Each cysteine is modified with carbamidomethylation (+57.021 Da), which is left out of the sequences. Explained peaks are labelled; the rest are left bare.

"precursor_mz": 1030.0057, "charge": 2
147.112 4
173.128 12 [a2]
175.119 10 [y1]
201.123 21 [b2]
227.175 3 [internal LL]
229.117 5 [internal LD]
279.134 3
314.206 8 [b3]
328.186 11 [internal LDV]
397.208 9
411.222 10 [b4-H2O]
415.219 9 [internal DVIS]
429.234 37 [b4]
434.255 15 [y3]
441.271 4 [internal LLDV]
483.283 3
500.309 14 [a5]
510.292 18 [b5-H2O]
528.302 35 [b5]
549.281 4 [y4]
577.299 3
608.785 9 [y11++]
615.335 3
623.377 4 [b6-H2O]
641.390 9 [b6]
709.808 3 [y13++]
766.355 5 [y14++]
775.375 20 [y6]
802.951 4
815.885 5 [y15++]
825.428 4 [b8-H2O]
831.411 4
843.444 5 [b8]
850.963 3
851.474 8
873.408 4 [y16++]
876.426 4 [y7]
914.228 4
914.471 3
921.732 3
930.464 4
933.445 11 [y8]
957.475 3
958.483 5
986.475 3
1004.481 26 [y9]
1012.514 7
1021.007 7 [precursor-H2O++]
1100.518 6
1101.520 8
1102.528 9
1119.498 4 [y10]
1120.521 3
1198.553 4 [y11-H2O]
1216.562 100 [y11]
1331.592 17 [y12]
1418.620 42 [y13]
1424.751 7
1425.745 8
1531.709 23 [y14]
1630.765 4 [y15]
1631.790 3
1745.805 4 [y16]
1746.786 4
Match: SLLDVISDPDAGTPEDKMR, very strong
Modified residues: none
Formula: C86H143N23O33S
Monoisotopic mass: 2057.9939 Da
Precursor mass error: +1.4 ppm
Intensity explained: 81%
Bonds covered: 15 of 18
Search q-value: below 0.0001
Source protein: Sec1 family domain-containing protein 1 (Scfd1, Q8BRF7)
Taxon: Mus musculus
Stretches of unproven order: S1-L2, P14-E15, K17-M18

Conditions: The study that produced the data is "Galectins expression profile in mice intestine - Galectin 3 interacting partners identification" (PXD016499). The analysed material came from Mus musculus. Experimental condition: strain: C57BL/6; material: jejunum enterocytes. Digestion of the proteins employed trypsin. Fragment ions were generated by HCD.